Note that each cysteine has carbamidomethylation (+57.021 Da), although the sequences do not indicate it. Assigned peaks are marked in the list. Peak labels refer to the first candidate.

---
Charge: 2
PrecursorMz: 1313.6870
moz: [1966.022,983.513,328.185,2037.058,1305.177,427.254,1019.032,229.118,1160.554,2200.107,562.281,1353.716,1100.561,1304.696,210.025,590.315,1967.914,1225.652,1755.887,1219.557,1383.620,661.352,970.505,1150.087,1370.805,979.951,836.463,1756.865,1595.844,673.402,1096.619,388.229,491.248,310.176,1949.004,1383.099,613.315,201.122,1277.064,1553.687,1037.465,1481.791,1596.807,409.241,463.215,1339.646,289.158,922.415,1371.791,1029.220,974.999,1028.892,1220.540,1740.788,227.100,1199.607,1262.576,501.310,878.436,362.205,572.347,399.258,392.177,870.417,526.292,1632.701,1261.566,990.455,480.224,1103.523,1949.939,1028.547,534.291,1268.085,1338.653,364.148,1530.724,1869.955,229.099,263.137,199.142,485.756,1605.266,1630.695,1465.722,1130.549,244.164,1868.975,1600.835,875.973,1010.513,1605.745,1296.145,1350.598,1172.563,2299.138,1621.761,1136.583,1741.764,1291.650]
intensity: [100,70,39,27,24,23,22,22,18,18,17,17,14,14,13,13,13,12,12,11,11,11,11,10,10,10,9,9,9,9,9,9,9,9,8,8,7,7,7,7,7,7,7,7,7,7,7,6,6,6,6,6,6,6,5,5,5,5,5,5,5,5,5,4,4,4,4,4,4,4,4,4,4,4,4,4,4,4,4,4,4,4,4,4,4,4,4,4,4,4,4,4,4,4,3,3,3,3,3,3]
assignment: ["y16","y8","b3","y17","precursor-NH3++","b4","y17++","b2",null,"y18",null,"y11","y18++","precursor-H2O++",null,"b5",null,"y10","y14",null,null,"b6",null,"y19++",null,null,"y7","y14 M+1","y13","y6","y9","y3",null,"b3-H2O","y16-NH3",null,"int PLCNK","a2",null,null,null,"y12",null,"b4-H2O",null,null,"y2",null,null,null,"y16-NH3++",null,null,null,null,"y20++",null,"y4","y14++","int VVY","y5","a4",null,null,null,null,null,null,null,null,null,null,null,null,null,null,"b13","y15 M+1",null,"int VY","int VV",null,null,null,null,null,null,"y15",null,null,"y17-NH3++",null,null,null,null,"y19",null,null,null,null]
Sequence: EVVVYAPLCNKQEIFYTAIVNR (99%)
Intensity explained: 65%
Backbone bonds with an ion: 19 of 21
Protein: Lymphocyte-specific helicase (Hells, Q60848)
Location: 448-469
Observed mass: 2625.359 Da

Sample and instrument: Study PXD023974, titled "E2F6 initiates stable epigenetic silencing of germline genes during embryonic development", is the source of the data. Source species: Mus musculus. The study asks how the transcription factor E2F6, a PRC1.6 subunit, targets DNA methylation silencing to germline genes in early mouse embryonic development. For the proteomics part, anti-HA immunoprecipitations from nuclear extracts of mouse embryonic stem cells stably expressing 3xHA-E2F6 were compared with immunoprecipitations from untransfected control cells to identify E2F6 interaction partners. Recorded on Q Exactive Plus.